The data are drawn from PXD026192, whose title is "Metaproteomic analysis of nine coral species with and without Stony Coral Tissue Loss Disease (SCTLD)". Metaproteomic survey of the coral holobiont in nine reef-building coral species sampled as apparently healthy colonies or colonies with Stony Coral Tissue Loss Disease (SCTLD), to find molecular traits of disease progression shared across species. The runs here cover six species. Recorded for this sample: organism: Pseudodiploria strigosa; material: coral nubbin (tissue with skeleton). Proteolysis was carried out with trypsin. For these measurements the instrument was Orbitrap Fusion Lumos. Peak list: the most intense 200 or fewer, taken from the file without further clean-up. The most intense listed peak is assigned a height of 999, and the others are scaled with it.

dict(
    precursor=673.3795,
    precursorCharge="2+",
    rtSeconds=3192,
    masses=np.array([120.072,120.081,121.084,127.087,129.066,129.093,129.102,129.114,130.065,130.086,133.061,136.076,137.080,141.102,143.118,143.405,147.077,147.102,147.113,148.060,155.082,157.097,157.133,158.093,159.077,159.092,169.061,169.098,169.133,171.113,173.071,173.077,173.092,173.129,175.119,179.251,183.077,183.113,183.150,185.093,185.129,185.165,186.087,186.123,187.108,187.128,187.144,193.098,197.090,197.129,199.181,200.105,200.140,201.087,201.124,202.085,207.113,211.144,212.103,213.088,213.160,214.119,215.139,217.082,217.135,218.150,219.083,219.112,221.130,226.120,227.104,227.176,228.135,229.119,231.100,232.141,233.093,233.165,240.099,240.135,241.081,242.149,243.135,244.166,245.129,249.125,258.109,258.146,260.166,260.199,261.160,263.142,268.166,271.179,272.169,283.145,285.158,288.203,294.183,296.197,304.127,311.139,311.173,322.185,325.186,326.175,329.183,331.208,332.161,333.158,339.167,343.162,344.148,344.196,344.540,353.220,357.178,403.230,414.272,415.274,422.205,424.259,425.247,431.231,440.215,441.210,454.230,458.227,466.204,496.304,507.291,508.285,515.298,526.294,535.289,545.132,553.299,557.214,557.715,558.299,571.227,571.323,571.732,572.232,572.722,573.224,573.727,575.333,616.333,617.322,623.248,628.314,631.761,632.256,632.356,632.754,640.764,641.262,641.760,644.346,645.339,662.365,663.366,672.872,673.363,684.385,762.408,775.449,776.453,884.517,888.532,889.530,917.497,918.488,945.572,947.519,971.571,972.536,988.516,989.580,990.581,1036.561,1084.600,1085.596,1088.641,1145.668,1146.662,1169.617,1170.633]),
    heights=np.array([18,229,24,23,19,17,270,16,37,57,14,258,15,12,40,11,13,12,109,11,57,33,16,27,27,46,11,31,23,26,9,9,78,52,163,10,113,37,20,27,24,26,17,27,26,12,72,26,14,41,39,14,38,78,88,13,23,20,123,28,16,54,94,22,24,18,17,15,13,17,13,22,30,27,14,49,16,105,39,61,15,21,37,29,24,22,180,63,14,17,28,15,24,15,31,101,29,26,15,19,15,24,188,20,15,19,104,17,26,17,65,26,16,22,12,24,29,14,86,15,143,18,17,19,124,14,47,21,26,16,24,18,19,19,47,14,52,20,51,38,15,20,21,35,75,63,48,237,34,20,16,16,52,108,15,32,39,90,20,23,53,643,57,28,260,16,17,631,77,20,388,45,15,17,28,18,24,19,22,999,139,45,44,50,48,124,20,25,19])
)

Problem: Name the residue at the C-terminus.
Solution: R, that is, arginine.

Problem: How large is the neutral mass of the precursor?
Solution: It is 1344.744 Da, since (m/z − 1.00728) × 2 gives that value.

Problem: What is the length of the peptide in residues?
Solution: Residues: 13.

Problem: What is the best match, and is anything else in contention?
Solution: EAGVTLISPFVGR
Reliability: firm, 99%

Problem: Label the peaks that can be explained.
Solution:
immonium F 120.081
immonium F iso1 121.084
internal-AG 129.066
internal-GV-CO 129.102
immonium R 129.114
internal-GV 157.097
y1-NH3 158.093
a2 173.092
internal-VT-CO 173.129
y1 175.119
b2-H2O 183.077
internal-VT-H2O 183.113
internal-SP 185.093
internal-TL-CO 187.144
internal-TL-H2O 197.129
internal-LI-CO 199.181
b2 201.087
internal-VT 201.124
internal-TL 215.139
internal-PF-CO 217.135
internal-LI 227.176
internal-AGV 228.135
y2 232.141
b3-H2O 240.099
internal-GVT-H2O 240.135
internal-PF 245.129
b3 258.109
internal-GVT 258.146
a4 329.183
y3 331.208
internal-SPF 332.161
b4-H2O 339.167
internal-PFV 344.196
b4 357.178
internal-SPFV 431.231
b5-H2O 440.215
b5 458.227
b6-H2O 553.299
y5-NH3 558.299
y5 575.333
y6-H2O 644.346
y6-NH3 645.339
y6 662.365
y6 iso1 663.366
y7 775.449
y7 iso1 776.453
y8 888.532
y8 iso1 889.530
y9-H2O 971.571
y9 989.580
y9 iso1 990.581
y10 1088.641
y11 1145.668
y11 iso1 1146.662

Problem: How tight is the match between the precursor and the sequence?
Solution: Calculation gives m/z 673.3774, hence an error of +3.2 ppm.

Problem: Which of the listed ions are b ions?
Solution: b2, b3, b4 and b5.

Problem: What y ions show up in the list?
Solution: y1, y2, y3, y5, y6, y7, y8, y9, y10 and y11.